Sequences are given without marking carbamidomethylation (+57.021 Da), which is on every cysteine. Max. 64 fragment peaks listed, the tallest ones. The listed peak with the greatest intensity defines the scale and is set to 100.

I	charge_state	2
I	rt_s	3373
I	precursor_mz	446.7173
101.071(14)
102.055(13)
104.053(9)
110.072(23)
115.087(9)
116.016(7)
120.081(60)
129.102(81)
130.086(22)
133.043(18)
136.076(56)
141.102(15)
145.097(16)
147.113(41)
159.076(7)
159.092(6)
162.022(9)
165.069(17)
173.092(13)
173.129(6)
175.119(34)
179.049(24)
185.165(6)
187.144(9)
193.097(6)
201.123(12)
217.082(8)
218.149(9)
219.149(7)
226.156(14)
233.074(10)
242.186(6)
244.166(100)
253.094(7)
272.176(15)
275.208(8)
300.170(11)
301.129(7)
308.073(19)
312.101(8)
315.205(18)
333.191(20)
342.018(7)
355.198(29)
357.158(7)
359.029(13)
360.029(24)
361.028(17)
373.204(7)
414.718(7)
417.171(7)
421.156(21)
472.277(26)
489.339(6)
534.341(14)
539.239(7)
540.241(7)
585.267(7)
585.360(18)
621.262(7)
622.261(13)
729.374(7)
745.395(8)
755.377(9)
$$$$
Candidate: M(+15.99)CLVEPK, near certain
Modifications: oxidation on M1 | Explained intensity: 42% | Bond coverage: 6 of 6 | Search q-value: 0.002 | Termini: one end was not made by the enzyme | Residues the ladder does not order: none
Peak assignments: 244.166: y2; 129.102: y1-H2O; 147.113: y1; 355.198: y3-H2O; 472.277: y4; 130.086: y1-NH3; 421.156: b3; 308.073: b2; 133.043: C(cam) immonium; 585.360: y5; 226.156: y2-H2O; 102.055: E immonium; 104.053: M immonium; 745.395: y6; 414.718: parent-CH4SO++; 585.267: b5-CH4SO; 373.204: y3; 357.158: b3-CH4SO

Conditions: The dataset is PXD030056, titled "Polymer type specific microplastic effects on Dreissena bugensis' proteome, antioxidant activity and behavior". This sample is of Dreissena rostriformis bugensis origin. Conditions of this sample: material: digestive gland. The peptides result from digestion with trypsin. Acquisition instrument: Q Exactive HF-X.